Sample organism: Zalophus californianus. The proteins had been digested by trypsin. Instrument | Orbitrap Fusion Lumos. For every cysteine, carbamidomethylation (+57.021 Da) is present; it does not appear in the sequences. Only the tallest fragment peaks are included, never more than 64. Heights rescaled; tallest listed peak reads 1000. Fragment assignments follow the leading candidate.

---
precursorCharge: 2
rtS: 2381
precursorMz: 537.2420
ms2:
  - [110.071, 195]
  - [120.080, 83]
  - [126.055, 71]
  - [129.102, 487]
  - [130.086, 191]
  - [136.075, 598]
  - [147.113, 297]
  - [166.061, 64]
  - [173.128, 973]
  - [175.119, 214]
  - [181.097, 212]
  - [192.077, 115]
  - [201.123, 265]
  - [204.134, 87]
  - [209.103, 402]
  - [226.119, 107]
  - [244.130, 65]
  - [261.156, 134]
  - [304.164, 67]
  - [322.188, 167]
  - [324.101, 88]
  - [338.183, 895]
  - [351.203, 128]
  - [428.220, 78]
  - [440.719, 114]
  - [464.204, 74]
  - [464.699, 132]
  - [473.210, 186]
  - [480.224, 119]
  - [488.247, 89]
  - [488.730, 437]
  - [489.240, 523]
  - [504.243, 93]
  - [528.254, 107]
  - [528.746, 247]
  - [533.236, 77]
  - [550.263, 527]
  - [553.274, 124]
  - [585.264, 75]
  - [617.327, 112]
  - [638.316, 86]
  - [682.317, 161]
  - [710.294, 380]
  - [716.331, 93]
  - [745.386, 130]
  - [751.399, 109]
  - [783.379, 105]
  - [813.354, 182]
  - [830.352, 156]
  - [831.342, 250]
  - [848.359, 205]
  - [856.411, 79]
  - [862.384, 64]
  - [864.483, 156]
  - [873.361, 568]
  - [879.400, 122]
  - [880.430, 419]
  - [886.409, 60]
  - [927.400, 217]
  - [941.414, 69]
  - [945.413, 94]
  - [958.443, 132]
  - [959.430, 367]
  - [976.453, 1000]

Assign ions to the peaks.
175.119 is y1, 338.183 is y2, 550.263 is y4, 710.294 is y5, 873.361 is y6, 201.123 is b2, 533.236 is y4-NH3, 173.128 is a2, 136.075 is immonium Y

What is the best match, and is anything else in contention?
#1 SLYCPDYR (99%)

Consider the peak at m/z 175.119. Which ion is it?
m/z 175.119 is identified as y1, representing the last residue (R), charge 1+.

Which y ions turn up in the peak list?
y1, y2, y4, y5 and y6.

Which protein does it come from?
Cytochrome b-c1 complex subunit 2, mitochondrial (LOC113932530, A0A6J2EFB9), residues 189 to 196.